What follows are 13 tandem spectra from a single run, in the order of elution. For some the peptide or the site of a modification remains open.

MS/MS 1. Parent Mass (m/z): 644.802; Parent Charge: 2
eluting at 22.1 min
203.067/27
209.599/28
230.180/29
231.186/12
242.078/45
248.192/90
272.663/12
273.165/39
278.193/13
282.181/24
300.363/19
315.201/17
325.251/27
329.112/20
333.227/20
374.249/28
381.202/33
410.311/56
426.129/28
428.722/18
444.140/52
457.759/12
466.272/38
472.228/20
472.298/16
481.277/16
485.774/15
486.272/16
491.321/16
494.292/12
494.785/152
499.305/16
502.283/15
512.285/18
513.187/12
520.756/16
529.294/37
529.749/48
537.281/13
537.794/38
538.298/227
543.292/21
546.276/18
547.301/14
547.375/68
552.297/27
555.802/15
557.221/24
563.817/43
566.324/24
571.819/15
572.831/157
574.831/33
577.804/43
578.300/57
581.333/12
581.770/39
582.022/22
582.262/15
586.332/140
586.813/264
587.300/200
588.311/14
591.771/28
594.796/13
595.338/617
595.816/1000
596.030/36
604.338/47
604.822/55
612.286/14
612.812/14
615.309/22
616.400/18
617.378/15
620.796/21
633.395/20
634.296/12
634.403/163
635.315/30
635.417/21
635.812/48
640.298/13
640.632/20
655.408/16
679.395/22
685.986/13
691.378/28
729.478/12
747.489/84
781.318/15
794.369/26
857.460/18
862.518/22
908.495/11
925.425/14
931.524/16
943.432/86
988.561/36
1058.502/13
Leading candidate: DSGS[+79.9663]DLSHR[+6.0201]PK[+4.0251] 0.99
Calculated mass: 1287.5854 Da
Matched intensity: 43%
From protein: Histone acetyltransferase KAT7 (KAT7, O95251)
Neutral mass: 1287.589 Da
Fragment assignments:
203.067,b2
230.180,y2-H2O
242.078,b3-H2O
248.192,y2
329.112,b4-H3PO4
374.249,y6++
410.311,y3
444.140,b5-H3PO4
466.272,y8-H3PO4++
494.785,y9-H3PO4++
538.298,y10-H3PO4++
547.375,y4
557.221,b6-H3PO4
595.816,p-H3PO4++
616.400,y5-H2O
617.378,y5-NH3
634.403,y5
729.478,y6-H2O
747.489,y6
781.318,b8-H3PO4
862.518,y7
943.432,b9-H3PO4
988.561,y9-H3PO4

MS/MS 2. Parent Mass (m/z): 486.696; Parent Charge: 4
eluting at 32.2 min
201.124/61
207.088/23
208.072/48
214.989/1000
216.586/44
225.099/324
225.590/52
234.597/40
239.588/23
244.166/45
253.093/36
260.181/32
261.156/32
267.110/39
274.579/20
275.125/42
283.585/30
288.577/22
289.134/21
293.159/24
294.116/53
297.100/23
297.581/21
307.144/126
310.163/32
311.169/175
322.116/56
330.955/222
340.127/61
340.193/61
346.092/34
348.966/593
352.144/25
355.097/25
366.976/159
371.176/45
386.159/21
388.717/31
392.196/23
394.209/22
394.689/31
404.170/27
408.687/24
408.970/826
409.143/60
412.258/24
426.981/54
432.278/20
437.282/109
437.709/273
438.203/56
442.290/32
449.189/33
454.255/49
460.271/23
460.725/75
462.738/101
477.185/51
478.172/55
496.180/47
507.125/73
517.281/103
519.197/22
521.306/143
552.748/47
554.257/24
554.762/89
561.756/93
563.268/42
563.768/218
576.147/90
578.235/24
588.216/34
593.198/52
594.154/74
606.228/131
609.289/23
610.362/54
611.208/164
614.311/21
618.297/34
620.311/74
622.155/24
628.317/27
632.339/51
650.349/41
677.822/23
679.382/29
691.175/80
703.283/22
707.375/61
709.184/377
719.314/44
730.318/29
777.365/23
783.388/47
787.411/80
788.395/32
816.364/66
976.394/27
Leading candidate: SHS[+79.9663]DSDLSDHHEPIC[+57.0215]K 0.98
Calculated mass: 1942.7517 Da
Matched intensity: 27%
From protein: Protein phosphatase Slingshot homolog 2 (SSH2, Q76I76)
Neutral mass: 1942.755 Da
Fragment assignments:
207.088,b2-H2O
225.099,b2
288.577,b5-H2O++
289.134,y2-H2O
297.581,b5++
307.144,y2
322.116,internal SDH-H2O
340.127,internal SDH
346.092,b6-H2O++
355.097,b6++
371.176,internal PIC[+57.0215]
386.159,internal HHE-H2O
392.196,y6++
404.170,internal HHE
409.143,b4-H3PO4
460.725,y7++
477.185,internal SDHH
496.180,b5-H3PO4
507.125,b4
517.281,y4
519.197,internal DHHE
552.748,y9-H2O++
561.756,y9++
576.147,b5-H2O
594.154,b5
609.289,y10-H2O++
611.208,b6-H3PO4
618.297,y10++
628.317,y5-H2O
691.175,b6-H2O
709.184,b6
783.388,y6

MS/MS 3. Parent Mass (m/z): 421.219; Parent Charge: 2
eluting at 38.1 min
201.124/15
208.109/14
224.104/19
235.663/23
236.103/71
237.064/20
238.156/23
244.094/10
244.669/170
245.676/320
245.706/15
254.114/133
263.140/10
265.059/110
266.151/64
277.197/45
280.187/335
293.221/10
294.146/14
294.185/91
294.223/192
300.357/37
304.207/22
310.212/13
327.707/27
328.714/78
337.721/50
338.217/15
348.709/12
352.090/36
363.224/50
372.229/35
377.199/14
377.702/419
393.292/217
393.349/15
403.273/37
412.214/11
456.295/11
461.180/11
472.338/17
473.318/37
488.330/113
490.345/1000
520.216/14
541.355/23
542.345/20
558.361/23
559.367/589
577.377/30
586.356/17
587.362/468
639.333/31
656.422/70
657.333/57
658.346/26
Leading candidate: SPS[+79.9663]PVLR[+6.0201] 0.99
Calculated mass: 840.4202 Da
Matched intensity: 70%
From protein: Eukaryotic translation initiation factor 4 gamma 3 (EIF4G3, O43432)
Neutral mass: 840.423 Da
Fragment assignments:
237.064,internal PS[+79.9663]-CO
245.676,y4++
254.114,b3-H3PO4
265.059,internal PS[+79.9663]
277.197,y2-NH3
280.187,y5-H3PO4++
294.223,y2
310.212,internal PVL
328.714,y6-H3PO4++
352.090,b3
372.229,p-H3PO4++
377.702,y6++
393.292,y3
412.214,p-H2O++
461.180,internal PS[+79.9663]PV
472.338,y4-H2O
473.318,y4-NH3
490.345,y4
559.367,y5-H3PO4
639.333,y5-H2O
656.422,y6-H3PO4

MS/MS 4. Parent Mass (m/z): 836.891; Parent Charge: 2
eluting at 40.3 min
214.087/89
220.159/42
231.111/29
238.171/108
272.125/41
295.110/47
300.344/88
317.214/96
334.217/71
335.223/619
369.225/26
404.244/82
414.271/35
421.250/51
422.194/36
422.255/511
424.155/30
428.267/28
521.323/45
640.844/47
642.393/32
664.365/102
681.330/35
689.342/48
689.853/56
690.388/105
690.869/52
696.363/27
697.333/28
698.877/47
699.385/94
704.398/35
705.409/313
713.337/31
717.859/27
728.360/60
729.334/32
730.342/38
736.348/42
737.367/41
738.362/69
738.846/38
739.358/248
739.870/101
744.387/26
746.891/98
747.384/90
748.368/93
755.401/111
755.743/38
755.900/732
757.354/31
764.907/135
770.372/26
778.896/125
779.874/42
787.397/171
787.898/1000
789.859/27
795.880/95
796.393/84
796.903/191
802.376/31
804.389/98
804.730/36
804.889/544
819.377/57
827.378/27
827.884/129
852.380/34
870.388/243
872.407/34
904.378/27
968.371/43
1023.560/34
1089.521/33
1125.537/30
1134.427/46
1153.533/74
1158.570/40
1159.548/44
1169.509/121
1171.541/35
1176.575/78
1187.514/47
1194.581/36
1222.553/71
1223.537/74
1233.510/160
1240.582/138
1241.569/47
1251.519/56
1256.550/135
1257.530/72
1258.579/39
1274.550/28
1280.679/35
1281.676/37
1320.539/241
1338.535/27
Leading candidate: FM[+15.9949]EQSR[+6.0201]S[+79.9663]PSVSPSK[+4.0251] 0.90 / FM[+15.9949]EQS[+79.9663]R[+6.0201]SPSVSPSK[+4.0251] 0.05
The site of the modification is ambiguous.
Calculated mass: 1671.7573 Da
Matched intensity: 48%
From protein: Syndetin (VPS50, Q96JG6)
Neutral mass: 1671.767 Da
Fragment assignments, assuming the first:
220.159,y2-H2O
231.111,b2-CH4SO
238.171,y2
272.125,internal SPS
295.110,b2
317.214,y3-H2O
335.223,y3
404.244,y4-H2O
422.255,y4
424.155,b3
521.323,y5
640.844,y12-H3PO4++
705.409,y7
737.367,b6-CH4SO
787.898,p-H3PO4++
804.889,p-CH4SO++
827.884,p-H2O++
870.388,b7-H3PO4
872.407,y8
968.371,b7
1153.533,b10-H3PO4
1187.514,b10-CH4SO
1233.510,b10-H2O
1240.582,b11-H3PO4
1251.519,b10
1274.550,b11-CH4SO
1280.679,y12-H3PO4
1281.676,y12-H3PO4 iso1
1320.539,b11-H2O

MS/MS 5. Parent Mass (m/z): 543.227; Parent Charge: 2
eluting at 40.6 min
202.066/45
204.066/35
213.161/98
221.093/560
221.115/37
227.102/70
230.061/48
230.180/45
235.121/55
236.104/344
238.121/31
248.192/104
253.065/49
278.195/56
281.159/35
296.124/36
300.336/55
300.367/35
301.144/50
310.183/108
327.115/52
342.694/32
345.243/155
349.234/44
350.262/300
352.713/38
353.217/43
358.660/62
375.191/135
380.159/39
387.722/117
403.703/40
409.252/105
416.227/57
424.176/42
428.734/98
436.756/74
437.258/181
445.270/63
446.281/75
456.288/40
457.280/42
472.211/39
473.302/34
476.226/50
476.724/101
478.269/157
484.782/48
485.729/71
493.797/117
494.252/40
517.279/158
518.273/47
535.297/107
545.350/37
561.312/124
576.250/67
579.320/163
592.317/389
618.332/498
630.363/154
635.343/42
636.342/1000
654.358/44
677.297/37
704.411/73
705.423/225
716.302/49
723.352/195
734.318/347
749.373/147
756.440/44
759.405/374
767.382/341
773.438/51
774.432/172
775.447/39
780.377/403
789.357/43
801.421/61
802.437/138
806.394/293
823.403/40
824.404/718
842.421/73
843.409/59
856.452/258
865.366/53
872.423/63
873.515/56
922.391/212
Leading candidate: YGMGTS[+79.9663]VER[+6.0201] 0.99
Calculated mass: 1084.4356 Da
Matched intensity: 34%
From protein: Pyruvate dehydrogenase E1 component subunit alpha, somatic form, mitochondrial (PDHA1, P08559)
Neutral mass: 1084.439 Da
Fragment assignments:
221.093,b2
310.183,y2
358.660,y6-H2O++
409.252,y3
424.176,y7-H2O++
478.269,y4-H3PO4
576.250,y4
579.320,y5-H3PO4
636.342,y6-H3PO4
677.297,y5
716.302,y6-H2O
734.318,y6
767.382,y7-H3PO4
824.404,y8-H3PO4
865.366,y7
922.391,y8

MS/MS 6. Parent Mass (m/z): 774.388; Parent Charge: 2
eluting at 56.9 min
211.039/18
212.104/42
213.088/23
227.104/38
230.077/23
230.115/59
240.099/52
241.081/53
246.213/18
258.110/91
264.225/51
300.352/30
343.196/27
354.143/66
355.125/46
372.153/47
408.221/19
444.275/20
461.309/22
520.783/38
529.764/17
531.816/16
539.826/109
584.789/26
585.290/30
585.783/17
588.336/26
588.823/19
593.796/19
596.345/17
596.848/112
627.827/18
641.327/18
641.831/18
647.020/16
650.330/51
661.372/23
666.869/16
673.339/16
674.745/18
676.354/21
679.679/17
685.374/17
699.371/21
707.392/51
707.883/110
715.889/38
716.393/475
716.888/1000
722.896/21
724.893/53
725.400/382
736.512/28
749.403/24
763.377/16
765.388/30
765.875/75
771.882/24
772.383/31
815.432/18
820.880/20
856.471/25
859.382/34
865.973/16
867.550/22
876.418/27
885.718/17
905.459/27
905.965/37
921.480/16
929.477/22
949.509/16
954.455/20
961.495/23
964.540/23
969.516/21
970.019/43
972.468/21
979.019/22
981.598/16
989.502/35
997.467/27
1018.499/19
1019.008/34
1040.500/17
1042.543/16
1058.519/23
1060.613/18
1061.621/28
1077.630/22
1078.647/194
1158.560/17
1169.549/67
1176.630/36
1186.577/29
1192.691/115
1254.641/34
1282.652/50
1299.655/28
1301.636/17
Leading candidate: QENPNMR[+6.0201]LS[+79.9663]QLK[+4.0251] 0.99
Calculated mass: 1546.7572 Da
Matched intensity: 38%
From protein: Coiled-coil domain-containing protein 124 (CCDC124, Q96CT7)
Neutral mass: 1546.761 Da
Fragment assignments:
230.115,a2
240.099,b2-H2O
241.081,b2-NH3
246.213,y2-H2O
258.110,b2
264.225,y2
354.143,b3-H2O
355.125,b3-NH3
372.153,b3
461.309,y4-H3PO4
529.764,b9-H3PO4++
539.826,y9-H3PO4++
588.823,y9++
593.796,b10-H3PO4++
596.848,y10-H3PO4++
650.330,b11-H3PO4++
661.372,y11-H3PO4++
725.400,p-H3PO4++
736.512,y6-H3PO4
765.388,p-H2O++
765.875,p-NH3++
859.382,b7-NH3
867.550,y7-H3PO4
876.418,b7
972.468,b8-NH3
981.598,y8-H3PO4
989.502,b8
1058.519,b9-H3PO4
1078.647,y9-H3PO4
1176.630,y9
1186.577,b10-H3PO4
1192.691,y10-H3PO4
1299.655,b11-H3PO4

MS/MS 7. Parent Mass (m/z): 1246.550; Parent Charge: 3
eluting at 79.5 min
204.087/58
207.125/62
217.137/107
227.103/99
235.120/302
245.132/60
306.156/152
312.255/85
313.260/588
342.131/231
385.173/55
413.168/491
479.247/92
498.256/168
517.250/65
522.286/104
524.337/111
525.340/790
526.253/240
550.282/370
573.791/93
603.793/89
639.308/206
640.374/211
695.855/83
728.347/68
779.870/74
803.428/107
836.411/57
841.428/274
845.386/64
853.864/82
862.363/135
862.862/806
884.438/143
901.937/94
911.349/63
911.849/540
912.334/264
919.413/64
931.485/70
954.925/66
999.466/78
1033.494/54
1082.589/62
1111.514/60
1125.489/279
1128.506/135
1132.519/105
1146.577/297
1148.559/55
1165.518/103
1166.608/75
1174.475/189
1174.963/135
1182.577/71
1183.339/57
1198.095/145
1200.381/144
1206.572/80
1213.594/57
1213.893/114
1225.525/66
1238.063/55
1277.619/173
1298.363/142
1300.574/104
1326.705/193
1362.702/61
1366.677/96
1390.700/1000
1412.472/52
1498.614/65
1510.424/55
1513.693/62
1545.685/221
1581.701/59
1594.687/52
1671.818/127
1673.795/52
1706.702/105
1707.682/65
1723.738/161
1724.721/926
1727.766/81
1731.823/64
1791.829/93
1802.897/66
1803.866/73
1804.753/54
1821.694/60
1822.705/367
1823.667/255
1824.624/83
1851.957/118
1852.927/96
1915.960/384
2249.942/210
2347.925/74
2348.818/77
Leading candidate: MLPHAPGVQM[+15.9949]QAIPEDAIPEES[+79.9663]GDEDEDDPDK[+4.0251]R[+6.0201] 0.99
Calculated mass: 3736.6155 Da
Matched intensity: 68%
From protein: Histone deacetylase 1 (HDAC1, Q13547)
Neutral mass: 3736.628 Da
Fragment assignments:
207.125,internal PH-CO
217.137,a2
227.103,internal PE
235.120,internal PH
245.132,b2
306.156,internal PHA
313.260,y2
342.131,internal PED
413.168,internal PEDA
479.247,b4
522.286,a5
525.340,y4
526.253,internal PEDAI
550.282,b5
603.793,b11++
639.308,b12++
640.374,y5
695.855,b13++
803.428,b8
862.862,y15-H3PO4++
884.438,y7
901.937,b17++
911.849,y15++
919.413,y16-H3PO4++
931.485,b9
954.925,y17-H3PO4++
999.466,y8
1125.489,y20-H3PO4++
1128.506,y9
1174.475,y20++
1206.572,b11
1213.893,p-H3PO4+++
1225.525,y10-H2O
1277.619,b12
1326.705,b13-CH4SO
1362.702,a13
1390.700,b13
1498.614,y13-H3PO4
1545.685,y28-H3PO4++
1594.687,y28++
1724.721,y15-H3PO4
1731.823,b16
1822.705,y15
1851.957,b18-CH4SO
1915.960,b18
2249.942,y20-H3PO4
2347.925,y20

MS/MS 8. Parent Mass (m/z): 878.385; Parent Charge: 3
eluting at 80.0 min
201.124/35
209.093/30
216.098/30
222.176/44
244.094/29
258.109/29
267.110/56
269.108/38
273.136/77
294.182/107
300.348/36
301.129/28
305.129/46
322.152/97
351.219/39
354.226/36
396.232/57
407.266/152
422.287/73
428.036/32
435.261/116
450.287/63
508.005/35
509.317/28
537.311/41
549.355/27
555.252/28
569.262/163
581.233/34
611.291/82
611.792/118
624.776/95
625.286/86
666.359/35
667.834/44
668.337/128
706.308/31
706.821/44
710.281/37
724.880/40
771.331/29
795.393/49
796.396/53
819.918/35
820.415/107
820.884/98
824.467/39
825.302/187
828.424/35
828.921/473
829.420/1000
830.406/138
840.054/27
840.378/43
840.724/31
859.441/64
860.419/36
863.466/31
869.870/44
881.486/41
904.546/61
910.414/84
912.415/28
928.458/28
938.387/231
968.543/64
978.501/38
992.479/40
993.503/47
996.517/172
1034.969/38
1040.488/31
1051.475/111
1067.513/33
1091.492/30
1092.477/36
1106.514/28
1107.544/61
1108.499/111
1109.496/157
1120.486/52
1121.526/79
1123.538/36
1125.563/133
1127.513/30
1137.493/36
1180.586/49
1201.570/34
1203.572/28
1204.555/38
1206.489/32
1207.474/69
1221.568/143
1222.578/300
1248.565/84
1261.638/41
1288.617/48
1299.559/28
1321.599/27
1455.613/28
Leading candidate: HEQADEDLLS[+79.9663]QYENGSSTVVEAK[+4.0251] 0.85
Calculated mass: 2632.1480 Da
Matched intensity: 17%
From protein: DNA topoisomerase 2-binding protein 1 (TOPBP1, Q92547)
Neutral mass: 2632.133 Da
Fragment assignments:
222.176,y2
267.110,b2
351.219,y3
450.287,y4
549.355,y5
581.233,b5
624.776,b11-H3PO4++
706.308,b12-H3PO4++
710.281,b6
824.467,y8
825.302,b7
881.486,y9
938.387,b8
978.501,y10-NH3
1051.475,b9
1107.544,y11-NH3
1120.486,b10-H3PO4
1206.489,b21++
1248.565,y22++

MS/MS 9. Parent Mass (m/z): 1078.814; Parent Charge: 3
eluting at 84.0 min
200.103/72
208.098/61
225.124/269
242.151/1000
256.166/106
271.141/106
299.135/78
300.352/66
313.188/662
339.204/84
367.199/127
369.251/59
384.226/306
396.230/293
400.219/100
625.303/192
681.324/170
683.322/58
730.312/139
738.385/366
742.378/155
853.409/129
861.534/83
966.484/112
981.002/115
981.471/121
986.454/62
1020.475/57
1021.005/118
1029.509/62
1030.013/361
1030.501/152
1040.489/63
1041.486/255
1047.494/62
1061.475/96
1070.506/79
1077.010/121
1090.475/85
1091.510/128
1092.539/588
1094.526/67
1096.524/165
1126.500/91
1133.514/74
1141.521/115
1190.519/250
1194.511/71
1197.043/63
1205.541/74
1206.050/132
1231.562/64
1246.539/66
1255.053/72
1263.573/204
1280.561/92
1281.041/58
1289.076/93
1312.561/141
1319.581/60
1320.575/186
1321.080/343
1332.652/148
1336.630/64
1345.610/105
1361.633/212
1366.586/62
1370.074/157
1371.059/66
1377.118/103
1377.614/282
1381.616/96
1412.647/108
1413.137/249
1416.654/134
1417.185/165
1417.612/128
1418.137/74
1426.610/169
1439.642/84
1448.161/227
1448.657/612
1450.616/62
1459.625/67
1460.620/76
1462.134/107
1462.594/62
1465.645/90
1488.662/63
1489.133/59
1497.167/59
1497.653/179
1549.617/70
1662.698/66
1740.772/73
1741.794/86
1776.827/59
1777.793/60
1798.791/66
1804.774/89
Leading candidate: LQAALDDEEAGGR[+6.0201]PAM[+15.9949]EPGNGS[+79.9663]LDLGGDSAGR[+6.0201] 0.90
Calculated mass: 3233.4335 Da
Matched intensity: 47%
From protein: Heterogeneous nuclear ribonucleoprotein U (HNRNPU, Q00839)
Neutral mass: 3233.420 Da
Fragment assignments:
225.124,b2-NH3
242.151,b2
256.166,internal AAL
271.141,internal QAA
313.188,b3
367.199,b4-NH3
384.226,b4
396.230,y4
625.303,y7
738.385,y8
853.409,y9
966.484,y10
1061.475,y21++
1092.539,y12-H3PO4
1190.519,y12
1320.575,y27-H3PO4++
1321.080,y27-H3PO4++ iso1
1332.652,b13
1377.118,y28-H3PO4++
1377.614,y28-H3PO4++ iso1
1417.612,y28-NH3++
1448.161,y30-H3PO4++
1448.657,y30-H3PO4++ iso1
1488.662,y30-NH3++
1497.167,y30++
1776.827,b17

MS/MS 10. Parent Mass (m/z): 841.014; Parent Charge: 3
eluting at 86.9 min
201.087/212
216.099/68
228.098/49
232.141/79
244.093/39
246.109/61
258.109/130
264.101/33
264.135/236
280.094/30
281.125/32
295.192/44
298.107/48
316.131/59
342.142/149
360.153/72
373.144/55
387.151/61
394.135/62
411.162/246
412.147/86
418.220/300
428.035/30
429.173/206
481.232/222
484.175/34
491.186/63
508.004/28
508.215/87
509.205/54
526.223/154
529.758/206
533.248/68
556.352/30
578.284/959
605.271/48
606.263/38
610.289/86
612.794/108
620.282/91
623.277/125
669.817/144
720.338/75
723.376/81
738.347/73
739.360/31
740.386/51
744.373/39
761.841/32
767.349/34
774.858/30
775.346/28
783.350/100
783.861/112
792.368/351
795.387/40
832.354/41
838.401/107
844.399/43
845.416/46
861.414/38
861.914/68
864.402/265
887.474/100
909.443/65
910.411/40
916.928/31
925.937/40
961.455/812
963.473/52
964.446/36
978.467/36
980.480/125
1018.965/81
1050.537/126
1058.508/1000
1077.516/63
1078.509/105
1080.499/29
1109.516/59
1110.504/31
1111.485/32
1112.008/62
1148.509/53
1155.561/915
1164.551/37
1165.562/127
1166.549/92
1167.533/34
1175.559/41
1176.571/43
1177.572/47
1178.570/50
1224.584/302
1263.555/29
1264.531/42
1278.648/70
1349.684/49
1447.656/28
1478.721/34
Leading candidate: SASPDDDLGSS[+79.9663]NWEAADLGNEER[+6.0201] 0.45 / SASPDDDLGS[+79.9663]SNWEAADLGNEER[+6.0201] 0.25
The site of the modification is ambiguous.
Neutral mass: 2520.020 Da
Fragment assignments, assuming the first:
228.098,b3-H2O
246.109,b3
610.289,y5
723.376,y6
783.350,y14-H3PO4++
832.354,y14++
838.401,y7
909.443,y8
980.480,y9
1109.516,y10

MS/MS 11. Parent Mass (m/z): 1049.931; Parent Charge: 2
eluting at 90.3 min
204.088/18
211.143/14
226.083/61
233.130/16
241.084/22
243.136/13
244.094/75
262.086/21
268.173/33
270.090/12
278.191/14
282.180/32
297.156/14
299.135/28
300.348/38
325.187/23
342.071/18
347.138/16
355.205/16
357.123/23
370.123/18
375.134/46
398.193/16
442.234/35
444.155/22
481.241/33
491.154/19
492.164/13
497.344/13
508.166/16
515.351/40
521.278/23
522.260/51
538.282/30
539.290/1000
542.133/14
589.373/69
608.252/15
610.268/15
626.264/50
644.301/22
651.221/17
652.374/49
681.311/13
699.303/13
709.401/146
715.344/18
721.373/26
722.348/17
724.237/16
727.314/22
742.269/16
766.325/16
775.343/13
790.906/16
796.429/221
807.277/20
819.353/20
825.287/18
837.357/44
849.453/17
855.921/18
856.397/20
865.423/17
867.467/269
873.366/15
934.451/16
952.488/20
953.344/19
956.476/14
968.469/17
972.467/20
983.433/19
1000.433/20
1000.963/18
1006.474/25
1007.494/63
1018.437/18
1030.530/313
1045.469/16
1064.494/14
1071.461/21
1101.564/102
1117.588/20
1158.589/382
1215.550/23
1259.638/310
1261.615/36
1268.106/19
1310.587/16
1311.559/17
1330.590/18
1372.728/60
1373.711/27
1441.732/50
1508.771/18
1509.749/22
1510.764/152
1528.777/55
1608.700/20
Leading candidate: SSS[+79.9663]MSS[+79.9663]LTGAYASGIPSSSR[+6.0201] 0.35 / SS[+79.9663]SMSS[+79.9663]LTGAYASGIPSSSR[+6.0201] 0.30 / S[+79.9663]SSMSS[+79.9663]LTGAYASGIPSSSR[+6.0201] 0.20 / SS[+79.9663]SMS[+79.9663]SLTGAYASGIPSSSR[+6.0201] 0.05
The site of the modification is ambiguous.
From protein: Nuclear envelope pore membrane protein POM 121 (POM121, Q96HA1)
Neutral mass: 2097.847 Da
Fragment assignments, assuming the first:
244.094,b3-H3PO4
268.173,y2
342.071,b3
355.205,y3
375.134,b4-H3PO4
442.234,y4
521.278,y5-H2O
522.260,y5-NH3
539.290,y5
542.133,b5-H2O
652.374,y6
709.401,y7
721.373,y15-H3PO4++
796.429,y8
849.453,y9-H2O
867.467,y9
1030.530,y10
1101.564,y11
1158.589,y12
1259.638,y13
1372.728,y14
1441.732,y15-H3PO4
1528.777,y16-H3PO4

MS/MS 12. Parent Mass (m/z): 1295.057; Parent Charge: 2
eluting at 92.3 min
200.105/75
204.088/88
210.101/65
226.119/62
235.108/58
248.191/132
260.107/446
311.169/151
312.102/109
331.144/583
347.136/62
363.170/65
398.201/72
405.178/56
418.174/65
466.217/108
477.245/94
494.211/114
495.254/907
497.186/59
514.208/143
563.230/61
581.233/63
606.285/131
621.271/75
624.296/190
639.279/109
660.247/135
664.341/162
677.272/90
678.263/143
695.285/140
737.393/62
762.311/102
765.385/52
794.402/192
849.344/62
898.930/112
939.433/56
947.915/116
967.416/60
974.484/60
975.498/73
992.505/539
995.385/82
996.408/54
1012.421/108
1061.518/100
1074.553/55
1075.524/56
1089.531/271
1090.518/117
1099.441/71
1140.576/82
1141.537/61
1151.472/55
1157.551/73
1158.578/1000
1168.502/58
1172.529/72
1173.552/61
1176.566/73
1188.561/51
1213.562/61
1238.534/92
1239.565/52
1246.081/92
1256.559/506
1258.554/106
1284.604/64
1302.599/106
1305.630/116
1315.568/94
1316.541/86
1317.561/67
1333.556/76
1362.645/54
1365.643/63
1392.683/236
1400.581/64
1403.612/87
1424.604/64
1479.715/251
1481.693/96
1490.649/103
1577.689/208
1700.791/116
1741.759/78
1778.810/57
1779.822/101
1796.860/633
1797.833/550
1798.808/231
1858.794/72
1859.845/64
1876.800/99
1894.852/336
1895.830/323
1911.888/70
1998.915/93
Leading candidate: MQAYSNPGYSSFPS[+79.9663]PTGLEPSC[+57.0215]K[+4.0251] 0.99
Calculated mass: 2588.0902 Da
Matched intensity: 57%
From protein: E3 ubiquitin-protein ligase rififylin (RFFL, Q8WZ73)
Neutral mass: 2588.099 Da
Fragment assignments:
200.105,internal QA
235.108,internal AY
260.107,b2
311.169,y2
331.144,b3
398.201,y3
405.178,internal PGYS
477.245,y4-H2O
494.211,b4
495.254,y4
563.230,b5-H2O
581.233,b5
606.285,y5-H2O
624.296,y5
639.279,internal PGYSSF
677.272,b6-H2O
678.263,b6-NH3
695.285,b6
794.402,y7
898.930,y17-H3PO4++
947.915,y17++
974.484,y9-H2O
992.505,y9
995.385,b9-NH3
1012.421,b9
1061.518,y10-H3PO4
1099.441,b10
1158.578,y11-H3PO4
1238.534,y11-H2O
1256.559,y11
1316.541,b12-NH3
1333.556,b12
1392.683,y13-H3PO4
1403.612,y12
1479.715,y14-H3PO4
1490.649,y13
1577.689,y14
1796.860,y17-H3PO4
1876.800,y17-H2O

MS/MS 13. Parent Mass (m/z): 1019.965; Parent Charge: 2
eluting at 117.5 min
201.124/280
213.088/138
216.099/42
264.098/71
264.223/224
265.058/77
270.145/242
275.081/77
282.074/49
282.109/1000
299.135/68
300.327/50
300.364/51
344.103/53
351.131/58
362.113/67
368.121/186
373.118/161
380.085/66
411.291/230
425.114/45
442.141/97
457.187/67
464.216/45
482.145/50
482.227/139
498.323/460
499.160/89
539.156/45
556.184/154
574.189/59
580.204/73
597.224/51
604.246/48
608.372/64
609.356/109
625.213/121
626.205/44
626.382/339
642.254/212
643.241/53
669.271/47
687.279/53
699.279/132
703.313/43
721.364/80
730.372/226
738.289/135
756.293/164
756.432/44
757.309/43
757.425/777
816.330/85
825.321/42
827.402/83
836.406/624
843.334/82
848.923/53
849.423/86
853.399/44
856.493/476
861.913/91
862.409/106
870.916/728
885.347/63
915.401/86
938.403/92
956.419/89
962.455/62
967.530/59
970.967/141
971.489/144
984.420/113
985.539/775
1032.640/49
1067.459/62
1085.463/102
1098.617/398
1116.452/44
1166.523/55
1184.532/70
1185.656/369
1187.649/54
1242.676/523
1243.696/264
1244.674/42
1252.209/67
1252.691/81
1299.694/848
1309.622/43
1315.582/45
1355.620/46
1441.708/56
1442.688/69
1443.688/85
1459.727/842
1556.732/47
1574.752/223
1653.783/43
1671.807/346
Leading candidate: SLS[+79.9663]PDC[+57.0215]GGSIEVMQSFLK[+4.0251] 0.99
Calculated mass: 2037.9090 Da
Matched intensity: 71%
From protein: WD repeat-containing protein 36 (WDR36, Q8NI36)
Neutral mass: 2037.915 Da
Fragment assignments:
201.124,b2
213.088,internal PD
216.099,internal QS
264.223,y2
265.058,internal S[+79.9663]P
270.145,b3-H3PO4
275.081,internal C[+57.0215]GG
362.113,internal C[+57.0215]GGS
368.121,b3
373.118,internal PDC[+57.0215]
380.085,internal S[+79.9663]PD
411.291,y3
482.227,b5-H3PO4
498.323,y4
580.204,b5
608.372,y5-H2O
609.356,y5-NH3
626.382,y5
642.254,b6-H3PO4
699.279,b7-H3PO4
721.364,y13-H2O++
730.372,y13++
756.293,b8-H3PO4
757.425,y6
827.402,y15-H2O++
836.406,y15++
843.334,b9-H3PO4
856.493,y7
870.916,y16-H3PO4++
956.419,b10-H3PO4
967.530,y8-H2O
970.967,p-H3PO4++
985.539,y8
1085.463,b11-H3PO4
1098.617,y9
1184.532,b12-H3PO4
1185.656,y10
1242.676,y11
1299.694,y12
1441.708,y13-H2O
1442.688,y13-NH3
1443.688,y13-NH3 iso1
1459.727,y13
1556.732,y14-H2O
1574.752,y14
1653.783,y15-H2O
1671.807,y15

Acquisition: Sample species: Homo sapiens. Recorded for this sample: strain: Jurkat (CD22BBz CAR clone) co-incubated with NALM6; material: cells; time: 15 min co-incubation; extract: phosphopeptides (TiO2 and Fe-NTA enrichment); fraction: high pH fraction 11. Proteins were subjected to digestion with trypsin. Fragmentation was carried out by HCD, with Q Exactive HF-X as the instrument.